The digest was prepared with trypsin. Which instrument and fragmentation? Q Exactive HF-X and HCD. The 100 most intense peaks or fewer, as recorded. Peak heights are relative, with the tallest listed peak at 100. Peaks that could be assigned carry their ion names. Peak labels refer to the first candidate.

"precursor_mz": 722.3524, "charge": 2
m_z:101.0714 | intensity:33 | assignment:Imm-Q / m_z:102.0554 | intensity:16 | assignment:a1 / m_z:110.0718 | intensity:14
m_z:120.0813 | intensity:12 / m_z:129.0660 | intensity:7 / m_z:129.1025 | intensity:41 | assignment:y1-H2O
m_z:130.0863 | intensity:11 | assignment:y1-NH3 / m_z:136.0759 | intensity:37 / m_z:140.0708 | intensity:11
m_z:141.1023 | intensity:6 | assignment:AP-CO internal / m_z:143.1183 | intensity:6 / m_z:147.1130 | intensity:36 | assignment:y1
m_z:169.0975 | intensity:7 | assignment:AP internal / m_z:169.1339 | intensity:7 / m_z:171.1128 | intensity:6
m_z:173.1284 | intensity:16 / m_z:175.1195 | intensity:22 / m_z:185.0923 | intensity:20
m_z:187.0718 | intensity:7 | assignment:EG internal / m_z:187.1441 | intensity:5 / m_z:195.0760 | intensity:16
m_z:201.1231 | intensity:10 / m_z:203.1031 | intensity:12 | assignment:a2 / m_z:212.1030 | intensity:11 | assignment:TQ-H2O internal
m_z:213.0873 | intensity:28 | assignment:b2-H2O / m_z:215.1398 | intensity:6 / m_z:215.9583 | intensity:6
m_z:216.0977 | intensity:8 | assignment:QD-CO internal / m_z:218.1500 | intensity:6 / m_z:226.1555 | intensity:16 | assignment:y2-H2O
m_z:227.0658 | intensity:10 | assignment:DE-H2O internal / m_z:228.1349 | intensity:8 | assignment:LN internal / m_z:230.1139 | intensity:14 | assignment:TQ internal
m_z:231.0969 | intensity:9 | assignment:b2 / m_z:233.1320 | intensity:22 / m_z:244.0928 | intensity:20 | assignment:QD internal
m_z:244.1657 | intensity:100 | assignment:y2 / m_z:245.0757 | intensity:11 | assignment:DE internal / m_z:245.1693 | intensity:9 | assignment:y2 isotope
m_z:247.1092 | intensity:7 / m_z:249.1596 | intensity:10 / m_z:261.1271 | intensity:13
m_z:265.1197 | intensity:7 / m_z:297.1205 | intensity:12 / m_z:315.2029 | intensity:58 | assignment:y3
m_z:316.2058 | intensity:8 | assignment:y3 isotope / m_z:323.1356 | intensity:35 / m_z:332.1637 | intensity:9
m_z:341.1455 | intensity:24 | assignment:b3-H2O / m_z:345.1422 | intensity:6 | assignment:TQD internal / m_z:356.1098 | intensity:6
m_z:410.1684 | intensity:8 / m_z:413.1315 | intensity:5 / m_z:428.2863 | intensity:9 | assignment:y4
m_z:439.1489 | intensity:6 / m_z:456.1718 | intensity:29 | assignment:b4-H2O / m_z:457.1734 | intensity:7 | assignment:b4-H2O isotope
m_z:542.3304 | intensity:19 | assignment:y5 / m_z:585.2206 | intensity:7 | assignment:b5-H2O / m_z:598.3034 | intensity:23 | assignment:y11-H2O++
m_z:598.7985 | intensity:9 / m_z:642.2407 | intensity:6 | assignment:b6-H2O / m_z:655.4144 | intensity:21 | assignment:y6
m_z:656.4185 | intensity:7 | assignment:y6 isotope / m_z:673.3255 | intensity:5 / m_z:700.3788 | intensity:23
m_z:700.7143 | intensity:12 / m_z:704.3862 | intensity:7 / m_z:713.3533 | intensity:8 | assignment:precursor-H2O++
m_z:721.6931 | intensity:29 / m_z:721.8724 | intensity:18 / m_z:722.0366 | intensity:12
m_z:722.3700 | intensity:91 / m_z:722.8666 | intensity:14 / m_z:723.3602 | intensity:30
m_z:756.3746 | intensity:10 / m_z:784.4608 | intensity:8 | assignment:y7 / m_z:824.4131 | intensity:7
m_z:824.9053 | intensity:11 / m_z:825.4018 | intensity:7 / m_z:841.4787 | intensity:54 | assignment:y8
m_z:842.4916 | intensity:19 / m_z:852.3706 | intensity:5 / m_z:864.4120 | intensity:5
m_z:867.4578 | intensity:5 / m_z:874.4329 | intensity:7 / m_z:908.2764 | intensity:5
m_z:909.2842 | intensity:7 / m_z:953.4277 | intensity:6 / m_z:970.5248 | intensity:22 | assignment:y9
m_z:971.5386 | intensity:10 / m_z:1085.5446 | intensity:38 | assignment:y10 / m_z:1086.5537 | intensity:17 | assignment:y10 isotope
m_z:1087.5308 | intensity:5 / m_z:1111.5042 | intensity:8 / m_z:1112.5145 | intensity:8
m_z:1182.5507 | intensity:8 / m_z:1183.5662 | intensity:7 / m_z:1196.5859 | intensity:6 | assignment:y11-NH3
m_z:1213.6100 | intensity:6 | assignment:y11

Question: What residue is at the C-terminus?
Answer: Lysine (K)

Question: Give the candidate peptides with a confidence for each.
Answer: ETQDEGELNIAPK
Confidence: 0.99

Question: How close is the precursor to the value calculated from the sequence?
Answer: Against the calculated m/z of 722.3517, the error is +0.9 ppm.

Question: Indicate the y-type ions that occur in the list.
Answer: y1, y2, y3, y4, y5, y6, y7, y8, y9, y10 and y11.

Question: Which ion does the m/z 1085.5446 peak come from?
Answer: The ion at m/z 1085.5446 is y10, corresponding to the last 10 residues (DEGELNIAPK), charge 1+.